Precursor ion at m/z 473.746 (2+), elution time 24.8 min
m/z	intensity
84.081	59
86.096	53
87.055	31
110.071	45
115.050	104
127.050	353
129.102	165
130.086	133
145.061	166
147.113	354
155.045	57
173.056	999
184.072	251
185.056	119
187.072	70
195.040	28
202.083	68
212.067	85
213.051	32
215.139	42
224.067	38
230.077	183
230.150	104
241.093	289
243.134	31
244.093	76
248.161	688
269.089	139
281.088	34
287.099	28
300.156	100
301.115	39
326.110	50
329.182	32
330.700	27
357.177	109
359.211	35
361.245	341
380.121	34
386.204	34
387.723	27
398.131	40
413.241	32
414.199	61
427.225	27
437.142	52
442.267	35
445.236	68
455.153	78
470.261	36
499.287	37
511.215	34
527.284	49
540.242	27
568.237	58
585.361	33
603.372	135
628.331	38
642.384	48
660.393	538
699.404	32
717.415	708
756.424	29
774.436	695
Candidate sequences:
#1 GN[Deamidated]GGGELLTK - 95%
Backbone bonds with an ion: 8 of 9
Residues whose order the peaks leave open: E6-L7
Ion assignments: b2+ (173.056); y7+ (717.415); y8+ (774.436); y2+ (248.161); y6+ (660.393); y1+ (147.113); y3+ (361.245); b3+ (230.077); a2+ (145.061); y1-H2O+ (129.102); b4-H2O+ (269.089); y5+ (603.372); y1-NH3+ (130.086); int. GGEL (357.177); int. GG (115.050); y2-H2O+ (230.150); int. GEL (300.156); b3-H2O+ (212.067); b6-H2O+ (455.153); int. GGE (244.093); int. GE (187.072); y9++ (445.236); a3+ (202.083); immonium K-NH3 (84.081); b7-H2O+ (568.237); b2-H2O+ (155.045); immonium L/I (86.096); b5-H2O+ (326.110); y6-H2O+ (642.384); int. LT (215.139); int. GGGE (301.115); y7++ (359.211); y5-H2O+ (585.361); b3-NH3+ (213.051); y7-H2O+ (699.404); int. GELL (413.241); int. GG-CO (87.055); int. EL (243.134); y8-H2O+ (756.424); b4+ (287.099); y6++ (330.700); y8++ (387.723)

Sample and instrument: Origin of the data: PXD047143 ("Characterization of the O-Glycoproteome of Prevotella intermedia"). Taxon: Prevotella intermedia ATCC 25611 = DSM 20706. The protease used was trypsin. Spectra from Orbitrap Fusion Lumos.